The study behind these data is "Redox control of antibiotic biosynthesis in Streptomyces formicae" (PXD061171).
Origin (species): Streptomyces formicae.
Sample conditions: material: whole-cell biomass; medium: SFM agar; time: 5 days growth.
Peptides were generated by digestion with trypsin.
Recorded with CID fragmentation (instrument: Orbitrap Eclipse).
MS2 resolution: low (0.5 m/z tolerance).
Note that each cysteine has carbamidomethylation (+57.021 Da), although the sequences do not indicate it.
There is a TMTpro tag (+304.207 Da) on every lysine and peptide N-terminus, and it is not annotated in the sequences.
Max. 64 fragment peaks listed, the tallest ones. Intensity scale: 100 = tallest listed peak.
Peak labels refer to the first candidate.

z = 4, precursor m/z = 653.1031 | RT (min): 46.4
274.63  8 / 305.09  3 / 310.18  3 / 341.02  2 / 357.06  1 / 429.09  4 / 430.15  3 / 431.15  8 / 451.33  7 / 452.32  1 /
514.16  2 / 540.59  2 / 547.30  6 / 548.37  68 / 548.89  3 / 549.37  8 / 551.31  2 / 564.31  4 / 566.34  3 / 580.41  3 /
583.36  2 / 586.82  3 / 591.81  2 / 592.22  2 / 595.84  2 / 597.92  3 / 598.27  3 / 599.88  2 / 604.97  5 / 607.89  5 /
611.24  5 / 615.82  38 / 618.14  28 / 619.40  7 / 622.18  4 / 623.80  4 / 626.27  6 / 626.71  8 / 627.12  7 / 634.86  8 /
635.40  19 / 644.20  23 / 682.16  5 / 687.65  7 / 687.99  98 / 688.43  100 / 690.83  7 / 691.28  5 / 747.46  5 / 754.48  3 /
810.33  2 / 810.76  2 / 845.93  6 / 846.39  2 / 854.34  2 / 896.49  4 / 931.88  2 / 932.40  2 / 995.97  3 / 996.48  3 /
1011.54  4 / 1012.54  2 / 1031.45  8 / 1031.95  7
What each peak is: 451.33 (y1), 548.37 (y2), 619.40 (y3), 747.46 (y4), 615.82 (y10^2), 690.83 (b11^2), 845.93 (b15^2), 896.49 (b16^2), 995.97 (b18^2), 618.14 (b10-H2O^2), 452.32 (y1 iso1)
ID: VGGHGADEPQQPAAATAQAPK 99%
Calculated mass: 2608.3855 Da | Precursor error: -0.8 ppm | Intensity explained: 29% | Backbone bonds with an ion: 7 of 20 | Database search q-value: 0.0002 | Source protein: Phage tail sheath protein FI (KY5_5461c, A0A291QFI6) | Residues whose order the peaks leave open: V1-Q11, P12-A15